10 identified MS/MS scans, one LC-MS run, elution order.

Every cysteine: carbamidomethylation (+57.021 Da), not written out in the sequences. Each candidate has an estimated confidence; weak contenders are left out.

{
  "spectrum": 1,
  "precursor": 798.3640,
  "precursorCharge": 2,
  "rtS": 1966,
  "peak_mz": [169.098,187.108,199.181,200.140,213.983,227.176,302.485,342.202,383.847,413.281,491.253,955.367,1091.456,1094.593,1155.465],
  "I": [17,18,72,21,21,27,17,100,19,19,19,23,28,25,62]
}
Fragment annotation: y4 at 491.253, y8 at 955.367, y10 at 1155.465, b2 at 227.176, b3 at 342.202, y10-CH4SO at 1091.456, a2 at 199.181
Sequence: ILDVAEDM[Oxidation]SDTQSR [90%]
Calculated mass: 1594.7145 Da | Cleavages seen: 5 of 13

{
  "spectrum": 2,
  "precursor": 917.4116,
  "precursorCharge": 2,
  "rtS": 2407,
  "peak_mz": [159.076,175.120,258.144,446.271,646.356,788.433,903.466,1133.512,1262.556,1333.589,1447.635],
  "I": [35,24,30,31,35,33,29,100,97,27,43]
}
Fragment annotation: y1 at 175.120, y4 at 446.271, y6 at 646.356, y8 at 788.433, y9 at 903.466, y11 at 1133.512, y12 at 1262.556, y13 at 1333.589, y14 at 1447.635, b2 at 159.076, b3 at 258.144
Sequence: SAVENAEDDDAAAEASLR [99%]
Calculated mass: 1832.8024 Da | Cleavages seen: 11 of 17

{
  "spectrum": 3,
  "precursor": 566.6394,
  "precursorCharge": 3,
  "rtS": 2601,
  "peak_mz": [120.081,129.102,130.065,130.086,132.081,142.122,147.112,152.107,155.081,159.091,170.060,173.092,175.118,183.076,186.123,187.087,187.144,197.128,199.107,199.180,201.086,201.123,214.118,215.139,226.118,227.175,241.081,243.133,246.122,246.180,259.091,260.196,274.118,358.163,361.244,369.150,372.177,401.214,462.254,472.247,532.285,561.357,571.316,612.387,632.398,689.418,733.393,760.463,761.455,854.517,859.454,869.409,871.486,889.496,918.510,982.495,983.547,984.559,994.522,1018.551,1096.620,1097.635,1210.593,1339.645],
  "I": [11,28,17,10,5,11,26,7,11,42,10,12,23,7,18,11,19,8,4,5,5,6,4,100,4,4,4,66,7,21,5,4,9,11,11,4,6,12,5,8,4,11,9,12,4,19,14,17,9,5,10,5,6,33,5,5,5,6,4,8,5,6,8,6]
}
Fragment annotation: y1 at 147.112, y2 at 246.180, y4 at 462.254, b2 at 243.133, b3 at 358.163, y1-H2O at 129.102, y1-NH3 at 130.086, a2 at 215.139
Sequence: IEDLIGRQPVDTDVK [90%]
Calculated mass: 1696.8996 Da | Cleavages seen: 5 of 14

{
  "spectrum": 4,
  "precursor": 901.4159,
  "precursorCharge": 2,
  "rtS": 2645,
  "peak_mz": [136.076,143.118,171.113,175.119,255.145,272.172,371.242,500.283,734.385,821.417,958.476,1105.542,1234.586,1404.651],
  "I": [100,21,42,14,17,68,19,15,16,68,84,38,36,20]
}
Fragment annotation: y1 at 175.119, y2 at 272.172, y3 at 371.242, y4 at 500.283, y6 at 734.385, y7 at 821.417, y8 at 958.476, y9 at 1105.542, y10 at 1234.586, b2 at 171.113, y2-NH3 at 255.145, y12-CH4SO at 1404.651, a2 at 143.118, imm. Y at 136.076
Sequence: AVYSM[Oxidation]EFHSYAEVPR [99%]
Calculated mass: 1800.8141 Da | Cleavages seen: 10 of 14

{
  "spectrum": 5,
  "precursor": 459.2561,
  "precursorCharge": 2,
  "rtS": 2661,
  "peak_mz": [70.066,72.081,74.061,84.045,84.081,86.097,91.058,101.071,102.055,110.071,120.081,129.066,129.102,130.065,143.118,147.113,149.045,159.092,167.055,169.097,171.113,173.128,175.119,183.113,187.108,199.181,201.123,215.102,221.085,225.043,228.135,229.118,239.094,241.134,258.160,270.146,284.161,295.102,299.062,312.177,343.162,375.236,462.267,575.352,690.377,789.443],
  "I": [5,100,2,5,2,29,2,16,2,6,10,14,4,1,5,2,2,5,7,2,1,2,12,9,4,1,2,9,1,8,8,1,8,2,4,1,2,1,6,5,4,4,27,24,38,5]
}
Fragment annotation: y1 at 175.119, y3 at 375.236, y4 at 462.267, y5 at 575.352, y6 at 690.377, y7 at 789.443, b2 at 129.066, b3 at 228.135, b4 at 343.162, a2 at 101.071, internal-AV-CO at 143.118, internal-AV at 171.113, internal-LS-CO at 173.128, internal-LS-H2O at 183.113, internal-VD-CO at 187.108, internal-LS at 201.123, internal-VD at 215.102, internal-DL at 229.118, imm. V at 72.081, imm. L/I at 86.097
Sequence: GAVDLSSLR [99%]
Calculated mass: 916.4978 Da | Cleavages seen: 6 of 8

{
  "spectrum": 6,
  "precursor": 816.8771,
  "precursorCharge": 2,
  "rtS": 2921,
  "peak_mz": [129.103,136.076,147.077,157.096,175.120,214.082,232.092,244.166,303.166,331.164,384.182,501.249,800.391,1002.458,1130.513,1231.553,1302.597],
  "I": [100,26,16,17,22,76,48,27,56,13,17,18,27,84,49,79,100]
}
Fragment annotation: y1 at 175.120, y3 at 501.249, y6 at 800.391, y8 at 1002.458, y9 at 1130.513, y10 at 1231.553, y11 at 1302.597, b3 at 232.092, b4 at 331.164, b3-H2O at 214.082, b5-H2O at 384.182, a2 at 147.077, a4 at 303.166, internal-GV-CO at 129.103, internal-GV at 157.096, imm. Y at 136.076
Sequence: SSGVATQSDLADYYR [99%]
Calculated mass: 1631.7427 Da | Cleavages seen: 8 of 14

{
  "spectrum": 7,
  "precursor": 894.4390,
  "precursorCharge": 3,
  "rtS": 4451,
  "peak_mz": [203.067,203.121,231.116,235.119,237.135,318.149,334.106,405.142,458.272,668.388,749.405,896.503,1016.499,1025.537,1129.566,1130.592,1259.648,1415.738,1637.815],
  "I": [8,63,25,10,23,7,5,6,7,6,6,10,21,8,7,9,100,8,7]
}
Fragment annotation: y6 at 668.388, y8 at 896.503, y9 at 1025.537, y11 at 1259.648, y13 at 1415.738, b2 at 231.116, b3 at 318.149, a2 at 203.121, internal-SD at 203.067, internal-PH at 235.119, internal-MSD at 334.106, internal-MSDA at 405.142
Sequence: VMSDASQALTDFGVPHEVEVVSAHR [90%]
Calculated mass: 2680.2915 Da | Cleavages seen: 7 of 24

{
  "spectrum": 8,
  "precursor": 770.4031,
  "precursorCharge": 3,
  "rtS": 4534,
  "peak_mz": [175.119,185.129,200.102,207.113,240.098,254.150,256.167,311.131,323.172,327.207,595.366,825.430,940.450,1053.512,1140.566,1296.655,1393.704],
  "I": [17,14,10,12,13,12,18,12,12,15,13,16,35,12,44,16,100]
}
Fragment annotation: y1 at 175.119, y5 at 595.366, y7 at 825.430, y8 at 940.450, y10 at 1140.566, y12 at 1296.655, y13 at 1393.704, a2 at 207.113, internal-AL at 185.129, internal-AQ at 200.102, internal-VPG at 254.150, internal-ALA at 256.167
Sequence: YAQQALAAVPGVSLDDDAVHLR [90%]
Calculated mass: 2308.1812 Da | Cleavages seen: 7 of 21

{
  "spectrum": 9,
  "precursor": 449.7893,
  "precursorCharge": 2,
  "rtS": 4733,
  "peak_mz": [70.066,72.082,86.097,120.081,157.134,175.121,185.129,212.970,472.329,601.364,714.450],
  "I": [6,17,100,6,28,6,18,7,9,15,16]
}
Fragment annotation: y1 at 175.121, y4 at 472.329, y5 at 601.364, y6 at 714.450, b2 at 185.129, a2 at 157.134, imm. L/I at 86.097
Sequence: LALEALLR [99%]
Calculated mass: 897.5648 Da | Cleavages seen: 4 of 7

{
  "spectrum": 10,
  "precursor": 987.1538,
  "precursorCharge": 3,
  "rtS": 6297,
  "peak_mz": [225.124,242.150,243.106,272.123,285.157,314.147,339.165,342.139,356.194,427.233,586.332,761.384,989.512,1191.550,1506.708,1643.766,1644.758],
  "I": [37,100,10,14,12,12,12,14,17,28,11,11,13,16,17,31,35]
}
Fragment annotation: y6 at 761.384, y8 at 989.512, y10 at 1191.550, y13 at 1506.708, y14 at 1643.766, b2 at 242.150, b3 at 356.194, b4 at 427.233, b2-NH3 at 225.124, b3-NH3 at 339.165, internal-NAV at 285.157, internal-QNA at 314.147, y14 isotope at 1644.758
Sequence: LQNAVDYGLTAGIHSLDSDEVATWLDR [90%]
Calculated mass: 2958.4359 Da | Cleavages seen: 8 of 26

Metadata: This one is from Microbacterium sp. Sample details: strain: HG3. Protease: trypsin. Note that the instrument was Q Exactive HF.